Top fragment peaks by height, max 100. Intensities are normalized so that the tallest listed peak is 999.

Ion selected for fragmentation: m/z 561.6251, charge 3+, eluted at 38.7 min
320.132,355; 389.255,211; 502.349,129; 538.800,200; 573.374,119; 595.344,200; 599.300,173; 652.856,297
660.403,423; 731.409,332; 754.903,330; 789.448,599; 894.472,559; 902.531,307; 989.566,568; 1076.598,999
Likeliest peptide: SSGFDLSSLESAINKK
Chance of being right: 0.99
Modified residues: none
Mass error: +0.7 ppm
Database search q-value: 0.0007
Peptide ends: one end was not made by the enzyme
Stretches of unproven order: G3-F4, A12-I13, N14-K16
Fragment annotation: y3+ +NKK (389.255) | y5+ +AI (573.374) | y6+ +S (660.403) | y7+ +E (789.448) | y8+ +L (902.531) | y9+ +S (989.566) | y10+ +S (1076.598) | y10++ (538.800) | y11++ +L (595.344) | y12++ +D (652.856) | y14++ +GF (754.903)

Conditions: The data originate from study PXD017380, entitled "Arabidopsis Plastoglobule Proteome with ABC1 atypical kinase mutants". In terms of species, the sample is from Arabidopsis thaliana. Conditions of this sample: strain: Col-0; time: 2.5 weeks growth; medium: soil, 16 hour photoperiod. The peptides come from proteins digested with trypsin. Measured on Q Exactive.